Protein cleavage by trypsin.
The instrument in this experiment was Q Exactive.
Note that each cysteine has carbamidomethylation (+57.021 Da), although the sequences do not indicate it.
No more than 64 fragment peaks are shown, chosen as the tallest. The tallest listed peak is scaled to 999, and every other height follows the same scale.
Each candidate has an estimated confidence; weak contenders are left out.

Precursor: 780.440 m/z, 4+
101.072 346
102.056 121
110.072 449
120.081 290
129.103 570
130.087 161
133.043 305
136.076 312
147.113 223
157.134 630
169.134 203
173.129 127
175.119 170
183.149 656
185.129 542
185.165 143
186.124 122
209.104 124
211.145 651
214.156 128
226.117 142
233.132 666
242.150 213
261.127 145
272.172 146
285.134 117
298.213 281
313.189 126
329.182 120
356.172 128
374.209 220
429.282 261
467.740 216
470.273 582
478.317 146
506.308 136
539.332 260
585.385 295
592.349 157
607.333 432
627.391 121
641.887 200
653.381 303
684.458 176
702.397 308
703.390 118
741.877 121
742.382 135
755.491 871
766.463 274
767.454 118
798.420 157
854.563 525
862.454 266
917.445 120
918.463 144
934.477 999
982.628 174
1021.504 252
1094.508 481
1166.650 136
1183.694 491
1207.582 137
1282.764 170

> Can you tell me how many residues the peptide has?
The peptide is 29 residues long.

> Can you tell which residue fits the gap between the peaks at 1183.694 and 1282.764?
A gap of 99.070 fits valine (V), residue mass 99.068.

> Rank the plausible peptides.
ALLAHFLGKEEADSLQIVSNQVAVRPGKK [near certain]

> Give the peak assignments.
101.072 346 imm. Q
102.056 121 imm. E
110.072 449 imm. H
120.081 290 imm. F
129.103 570 y1-H2O
130.087 161 y1-NH3
133.043 305 ?
136.076 312 ?
147.113 223 y1
157.134 630 a2
169.134 203 ?
173.129 127 ?
175.119 170 ?
183.149 656 ?
185.129 542 b2
185.165 143 ?
186.124 122 int GK
209.104 124 int AH
211.145 651 ?
214.156 128 int LQ-CO
226.117 142 ?
233.132 666 ?
242.150 213 int LQ
261.127 145 ?
272.172 146 ?
285.134 117 int HF
298.213 281 b3
313.189 126 ?
329.182 120 int SLQ
356.172 128 int AHF
374.209 220 ?
429.282 261 y4
467.740 216 ?
470.273 582 ?
478.317 146 a5
506.308 136 b5
539.332 260 ?
585.385 295 y5
592.349 157 y11 2+
607.333 432 ?
627.391 121 ?
641.887 200 y12 2+
653.381 303 b6
684.458 176 y6
702.397 308 ?
703.390 118 ?
741.877 121 b14 2+
742.382 135 b14 2+ 13C
755.491 871 y7
766.463 274 b7
767.454 118 ?
798.420 157 b15 2+
854.563 525 y8
862.454 266 b16 2+
917.445 120 ?
918.463 144 ?
934.477 999 ?
982.628 174 y9
1021.504 252 ?
1094.508 481 ?
1166.650 136 y11-NH3
1183.694 491 y11
1207.582 137 ?
1282.764 170 y12

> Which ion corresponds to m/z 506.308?
It is b5 at m/z 506.308: the first 5 residues (ALLAH), charge 1+.